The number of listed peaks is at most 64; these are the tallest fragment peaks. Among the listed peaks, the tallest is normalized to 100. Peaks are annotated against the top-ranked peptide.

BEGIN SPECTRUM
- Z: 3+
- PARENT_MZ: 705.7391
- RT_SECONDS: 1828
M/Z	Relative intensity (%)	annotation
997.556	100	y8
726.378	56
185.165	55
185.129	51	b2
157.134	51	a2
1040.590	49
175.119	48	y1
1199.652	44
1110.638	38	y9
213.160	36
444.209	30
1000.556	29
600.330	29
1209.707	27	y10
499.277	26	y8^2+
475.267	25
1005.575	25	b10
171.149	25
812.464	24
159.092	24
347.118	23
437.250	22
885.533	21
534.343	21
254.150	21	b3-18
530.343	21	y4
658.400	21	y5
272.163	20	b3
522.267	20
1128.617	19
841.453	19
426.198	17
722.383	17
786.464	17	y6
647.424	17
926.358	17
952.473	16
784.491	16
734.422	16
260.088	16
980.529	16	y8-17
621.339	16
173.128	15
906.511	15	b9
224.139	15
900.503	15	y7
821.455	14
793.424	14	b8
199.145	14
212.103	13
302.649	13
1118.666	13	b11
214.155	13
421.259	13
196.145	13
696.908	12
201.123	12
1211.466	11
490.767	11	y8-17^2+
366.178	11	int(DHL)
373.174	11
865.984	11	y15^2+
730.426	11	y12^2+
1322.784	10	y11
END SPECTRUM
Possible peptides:
1) LASLGVDHLVLPNQQVQKR (confidence 0.99)
PTMs: none | Formula: C93H159N29O27 | Calculated monoisotopic mass: 2114.1960 Da | Error: -0.3 ppm | Explained intensity: 40% | Bond coverage: 13 of 18 | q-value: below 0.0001 | Precursor neutral mass: 2114.195 Da

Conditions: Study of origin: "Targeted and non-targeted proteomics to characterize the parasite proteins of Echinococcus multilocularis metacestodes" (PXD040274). Origin (species): Echinococcus multilocularis. Conditions of this sample: material: metacestode vesicle tissue; method: nanoLC C18, Q Exactive, data-dependent label-free. Enzymatic digestion was performed using trypsin. MS2 fragmentation method: HCD.